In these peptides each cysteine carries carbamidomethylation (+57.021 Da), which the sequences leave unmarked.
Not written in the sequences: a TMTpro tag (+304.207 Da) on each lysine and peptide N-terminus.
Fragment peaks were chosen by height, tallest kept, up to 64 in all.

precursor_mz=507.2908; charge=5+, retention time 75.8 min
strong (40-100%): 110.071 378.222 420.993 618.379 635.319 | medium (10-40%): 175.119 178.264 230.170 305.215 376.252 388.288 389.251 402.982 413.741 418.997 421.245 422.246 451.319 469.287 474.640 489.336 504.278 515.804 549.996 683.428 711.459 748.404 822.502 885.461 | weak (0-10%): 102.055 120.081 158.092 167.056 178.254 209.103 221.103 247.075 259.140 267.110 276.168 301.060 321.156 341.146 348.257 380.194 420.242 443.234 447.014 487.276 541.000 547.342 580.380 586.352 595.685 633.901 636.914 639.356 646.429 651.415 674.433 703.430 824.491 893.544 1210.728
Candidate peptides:
  ALEHAFKLEHIMDLTR (99%)
PTMs: only the fixed ones
Formula: C102[13C]14H188N26[15N]4O30S
Calculated monoisotopic mass: 2531.4179 Da
Precursor mass error: -0.1 ppm
Cleavages seen: 14 of 15
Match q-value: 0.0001
Taxon: Mus musculus
Measured neutral mass: 2531.418 Da
Identified fragments:
  102.055 imm(E)
  110.071 imm(H)
  120.081 imm(F)
  158.092 y1-NH3
  175.119 y1
  209.103 HA internal
  247.075 MD internal
  259.140 y2-NH3
  267.110 EH internal
  276.168 y2
  305.215 cleaved tag
  348.257 a1
  376.252 b1
  378.222 b4++
  380.194 LEH internal
  389.251 y3
  413.741 b5++
  443.234 y7++
  469.287 b7+++
  487.276 b6++
  489.336 b2
  504.278 y4
  549.996 b9+++
  580.380 FK internal
  595.685 b10+++
  618.379 b3
  635.319 y5
  651.415 AFK internal
  703.430 b7++
  748.404 y6
  822.502 FKLE internal
  824.491 b9++
  885.461 y7

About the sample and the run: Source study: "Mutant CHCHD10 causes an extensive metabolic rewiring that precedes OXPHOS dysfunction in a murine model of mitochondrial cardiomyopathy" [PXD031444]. The biological material was derived from Mus musculus. Experimental condition: material: heart. Proteins were subjected to digestion with trypsin. The peptide ions were fragmented by HCD; the mass spectrometer was Orbitrap Fusion Lumos.